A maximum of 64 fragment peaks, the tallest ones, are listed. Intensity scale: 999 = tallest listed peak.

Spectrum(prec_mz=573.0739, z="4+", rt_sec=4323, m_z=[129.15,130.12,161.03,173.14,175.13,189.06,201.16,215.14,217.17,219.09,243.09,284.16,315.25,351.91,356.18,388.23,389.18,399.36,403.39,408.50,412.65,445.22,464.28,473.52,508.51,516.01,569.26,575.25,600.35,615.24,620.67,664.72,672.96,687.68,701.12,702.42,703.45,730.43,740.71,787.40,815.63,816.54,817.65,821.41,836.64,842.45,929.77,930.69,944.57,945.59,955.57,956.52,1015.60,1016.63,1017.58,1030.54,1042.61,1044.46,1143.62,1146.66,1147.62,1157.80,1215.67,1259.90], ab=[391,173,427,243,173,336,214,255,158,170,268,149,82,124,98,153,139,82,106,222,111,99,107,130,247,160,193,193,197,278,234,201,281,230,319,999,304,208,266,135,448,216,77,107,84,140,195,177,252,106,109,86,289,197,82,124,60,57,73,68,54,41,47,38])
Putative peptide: TSLETQKLELMAEISNLKLK [firm, 99%]
Modified residues: none
Chemical formula: C100H177N25O33S
Error: +0.2 ppm
Intensity explained: 48%
Bonds covered: 9 of 19
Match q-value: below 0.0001
Protein: Liprin-beta-1 (Ppfibp1, Q8C8U0)
Species: Mus musculus
Precursor neutral mass: 2288.266 Da
Assigned peaks:
129.15	y1-H2O
161.03	a2
189.06	b2
284.16	b3-H2O
351.91	y6(2+)
388.23	y3
408.50	y7(2+)
508.51	y9(2+)
516.01	b9(2+)
620.67	y16(3+)
701.12	y18(3+)
702.42	y6
703.45	y6+i
815.63	y14(2+) or y7
944.57	y8
945.59	y8+i
1015.60	y9
1016.63	y9+i
1030.54	b9
1143.62	b10
1146.66	y10
1147.62	y10+i
1259.90	y11

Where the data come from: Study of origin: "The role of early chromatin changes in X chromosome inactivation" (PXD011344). Sample: Mus musculus. For digestion, trypsin was used. Instrument: Orbitrap Fusion (fragmentation by HCD). Low-resolution MS/MS; allow 0.5 m/z on fragment masses.